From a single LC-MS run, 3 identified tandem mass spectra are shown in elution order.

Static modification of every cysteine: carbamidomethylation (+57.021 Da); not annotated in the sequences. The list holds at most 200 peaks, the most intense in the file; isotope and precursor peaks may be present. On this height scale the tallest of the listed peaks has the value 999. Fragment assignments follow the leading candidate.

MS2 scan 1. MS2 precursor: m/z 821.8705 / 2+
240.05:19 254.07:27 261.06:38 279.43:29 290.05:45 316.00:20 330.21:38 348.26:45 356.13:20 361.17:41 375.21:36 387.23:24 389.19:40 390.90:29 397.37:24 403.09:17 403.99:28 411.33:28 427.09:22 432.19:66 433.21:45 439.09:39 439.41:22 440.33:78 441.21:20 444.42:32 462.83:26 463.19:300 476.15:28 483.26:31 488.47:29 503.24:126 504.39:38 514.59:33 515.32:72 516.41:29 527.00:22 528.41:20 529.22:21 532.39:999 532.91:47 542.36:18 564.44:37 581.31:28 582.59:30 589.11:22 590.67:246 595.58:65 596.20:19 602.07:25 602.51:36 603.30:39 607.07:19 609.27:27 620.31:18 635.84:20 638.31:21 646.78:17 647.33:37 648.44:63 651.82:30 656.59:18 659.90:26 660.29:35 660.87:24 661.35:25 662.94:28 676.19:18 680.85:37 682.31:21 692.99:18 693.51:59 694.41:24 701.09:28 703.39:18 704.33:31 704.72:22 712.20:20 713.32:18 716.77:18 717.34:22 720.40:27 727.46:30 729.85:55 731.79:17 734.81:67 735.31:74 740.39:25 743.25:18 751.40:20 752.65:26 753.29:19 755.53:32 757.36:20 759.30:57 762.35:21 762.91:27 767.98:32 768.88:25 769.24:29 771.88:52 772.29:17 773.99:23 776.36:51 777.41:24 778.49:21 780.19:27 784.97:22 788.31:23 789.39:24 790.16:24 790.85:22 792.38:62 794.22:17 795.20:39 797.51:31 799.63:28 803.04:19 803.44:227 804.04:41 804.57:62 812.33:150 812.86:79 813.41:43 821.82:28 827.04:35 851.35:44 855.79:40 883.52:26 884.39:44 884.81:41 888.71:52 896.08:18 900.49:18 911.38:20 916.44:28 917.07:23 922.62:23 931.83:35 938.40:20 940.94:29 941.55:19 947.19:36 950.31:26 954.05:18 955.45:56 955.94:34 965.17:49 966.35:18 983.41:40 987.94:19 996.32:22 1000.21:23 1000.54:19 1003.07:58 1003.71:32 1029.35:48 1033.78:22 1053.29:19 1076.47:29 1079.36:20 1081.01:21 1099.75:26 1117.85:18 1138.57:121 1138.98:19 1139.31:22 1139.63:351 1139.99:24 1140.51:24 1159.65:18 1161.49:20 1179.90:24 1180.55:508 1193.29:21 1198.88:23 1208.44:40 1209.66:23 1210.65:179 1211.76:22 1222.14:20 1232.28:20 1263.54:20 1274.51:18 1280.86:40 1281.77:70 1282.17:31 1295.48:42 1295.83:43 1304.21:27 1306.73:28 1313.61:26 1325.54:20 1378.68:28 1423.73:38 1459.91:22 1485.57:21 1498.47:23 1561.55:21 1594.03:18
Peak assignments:
1180.55  y9
463.19  b4
590.67  y9^2
792.38  y6
955.45  y7
851.35  b7
1208.44  b10
330.21  b3-H2O
Candidates:
1. SPYDPQYVEECKK [high]
Source protein: Malonyl-CoA:ACP transacylase (MAT) domain-containing protein (AB1Y20_014142, A0AB34IFB6); Order taken from the database: S1-D4, P5-Q6, V8-E10, C11-K13

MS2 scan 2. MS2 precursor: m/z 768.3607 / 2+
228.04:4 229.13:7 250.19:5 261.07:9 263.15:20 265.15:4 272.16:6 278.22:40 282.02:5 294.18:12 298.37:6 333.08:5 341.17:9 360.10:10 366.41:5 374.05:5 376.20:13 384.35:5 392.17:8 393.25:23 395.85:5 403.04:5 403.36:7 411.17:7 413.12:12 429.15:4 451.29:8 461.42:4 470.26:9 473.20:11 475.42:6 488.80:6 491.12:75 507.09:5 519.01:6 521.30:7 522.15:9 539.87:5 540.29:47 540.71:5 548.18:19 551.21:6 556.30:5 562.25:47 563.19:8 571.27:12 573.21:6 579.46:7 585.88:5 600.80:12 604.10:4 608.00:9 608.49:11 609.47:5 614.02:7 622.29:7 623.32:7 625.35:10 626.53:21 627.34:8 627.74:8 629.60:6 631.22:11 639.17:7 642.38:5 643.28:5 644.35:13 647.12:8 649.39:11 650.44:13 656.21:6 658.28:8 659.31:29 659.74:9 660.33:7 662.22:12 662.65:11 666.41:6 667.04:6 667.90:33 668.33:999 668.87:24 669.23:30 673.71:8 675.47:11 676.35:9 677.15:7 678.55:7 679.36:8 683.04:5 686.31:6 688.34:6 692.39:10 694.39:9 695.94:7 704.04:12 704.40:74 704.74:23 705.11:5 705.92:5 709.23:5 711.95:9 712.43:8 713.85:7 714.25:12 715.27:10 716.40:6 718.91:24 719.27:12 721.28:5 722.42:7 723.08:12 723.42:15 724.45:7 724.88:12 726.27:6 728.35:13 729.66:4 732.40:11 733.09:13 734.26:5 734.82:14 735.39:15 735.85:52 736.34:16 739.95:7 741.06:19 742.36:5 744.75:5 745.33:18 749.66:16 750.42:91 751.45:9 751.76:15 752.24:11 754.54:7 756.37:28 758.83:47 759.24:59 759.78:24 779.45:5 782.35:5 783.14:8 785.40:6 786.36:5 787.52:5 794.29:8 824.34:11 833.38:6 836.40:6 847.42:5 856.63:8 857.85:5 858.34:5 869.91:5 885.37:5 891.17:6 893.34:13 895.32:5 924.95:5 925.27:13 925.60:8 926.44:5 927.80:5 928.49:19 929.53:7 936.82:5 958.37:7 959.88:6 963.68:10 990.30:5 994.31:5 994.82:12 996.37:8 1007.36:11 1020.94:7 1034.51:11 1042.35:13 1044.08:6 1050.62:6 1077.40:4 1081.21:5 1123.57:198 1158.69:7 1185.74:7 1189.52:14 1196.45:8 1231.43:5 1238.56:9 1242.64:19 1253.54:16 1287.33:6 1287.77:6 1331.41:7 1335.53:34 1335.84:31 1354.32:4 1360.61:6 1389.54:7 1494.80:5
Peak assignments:
668.33  y12^2
1123.57  y10
562.25  y10^2
1335.53  y12
659.31  y12-H2O^2
Candidates:
1. SLPDPTTTDNAEFK [high]
Source protein: Multifunctional fusion protein (AB1Y20_019795, A0AB34JV15); Order taken from the database: S1-L2, P3-D4, P5-K14

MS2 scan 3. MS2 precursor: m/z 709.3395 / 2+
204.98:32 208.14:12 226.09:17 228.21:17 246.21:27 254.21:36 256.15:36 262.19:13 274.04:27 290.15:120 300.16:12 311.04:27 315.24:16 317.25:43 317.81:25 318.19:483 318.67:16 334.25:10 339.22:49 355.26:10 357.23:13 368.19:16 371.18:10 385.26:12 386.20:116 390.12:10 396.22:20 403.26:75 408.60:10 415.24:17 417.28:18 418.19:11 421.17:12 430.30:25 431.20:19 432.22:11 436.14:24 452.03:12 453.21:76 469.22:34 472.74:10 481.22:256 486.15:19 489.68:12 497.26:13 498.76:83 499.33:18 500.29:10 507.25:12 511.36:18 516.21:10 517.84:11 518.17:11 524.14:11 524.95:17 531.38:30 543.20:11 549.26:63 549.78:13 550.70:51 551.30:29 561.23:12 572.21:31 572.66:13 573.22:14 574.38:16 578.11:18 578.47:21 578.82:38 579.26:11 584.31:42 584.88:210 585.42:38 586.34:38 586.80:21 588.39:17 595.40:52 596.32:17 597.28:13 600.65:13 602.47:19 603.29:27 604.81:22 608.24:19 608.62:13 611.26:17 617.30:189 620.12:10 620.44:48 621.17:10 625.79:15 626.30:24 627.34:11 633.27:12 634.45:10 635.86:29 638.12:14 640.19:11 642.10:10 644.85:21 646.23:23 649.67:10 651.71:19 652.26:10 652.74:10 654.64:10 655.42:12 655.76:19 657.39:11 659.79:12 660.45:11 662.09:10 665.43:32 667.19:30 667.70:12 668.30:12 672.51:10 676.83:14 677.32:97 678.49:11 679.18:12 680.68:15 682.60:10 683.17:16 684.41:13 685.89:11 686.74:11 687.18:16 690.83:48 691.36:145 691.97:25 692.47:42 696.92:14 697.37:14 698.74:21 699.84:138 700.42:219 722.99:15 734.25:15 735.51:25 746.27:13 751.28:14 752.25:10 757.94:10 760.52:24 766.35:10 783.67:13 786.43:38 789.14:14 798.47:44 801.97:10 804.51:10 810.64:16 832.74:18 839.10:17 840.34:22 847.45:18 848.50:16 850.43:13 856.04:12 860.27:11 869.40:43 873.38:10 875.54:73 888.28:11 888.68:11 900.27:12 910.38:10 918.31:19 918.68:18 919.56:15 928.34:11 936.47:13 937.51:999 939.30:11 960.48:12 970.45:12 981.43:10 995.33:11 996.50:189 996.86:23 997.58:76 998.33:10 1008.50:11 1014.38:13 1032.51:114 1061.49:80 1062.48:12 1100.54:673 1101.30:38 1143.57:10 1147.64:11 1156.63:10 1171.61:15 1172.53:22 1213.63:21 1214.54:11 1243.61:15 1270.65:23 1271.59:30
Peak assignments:
937.51  y9
1100.54  y10
318.19  b3
481.22  b4
700.42  p-H2O^2
617.30  b6-H2O
290.15  a3
386.20  y4
1032.51  b9
453.21  a4
549.26  y5
620.44  y6
798.47  b7
869.40  b8
469.22  y9^2
204.98  b2
531.38  y5-H2O
1271.59  b12
635.86  y12^2
603.29  y6-NH3
1270.65  y12
840.34  y8
1172.53  a11
1213.63  y11
1214.54  y11 iso1
Candidates:
1. M[+15.9949]GIYPGYAYPAAK [high]
Order taken from the database: G6-Y7, P10-A12

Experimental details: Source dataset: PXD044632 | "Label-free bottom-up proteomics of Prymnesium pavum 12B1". Sample origin: Prymnesium parvum. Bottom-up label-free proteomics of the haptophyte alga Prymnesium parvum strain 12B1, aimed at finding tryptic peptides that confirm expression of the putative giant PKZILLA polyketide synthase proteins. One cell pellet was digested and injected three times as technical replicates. Experimental condition: strain: 12B1; material: lyophilized cell pellet; extract: tryptic peptides (urea/SDS lysate). The enzyme used for digestion was trypsin. The instrument was Orbitrap Fusion, and the fragmentation method was CID. Expect fragment mass errors of up to 0.5 m/z.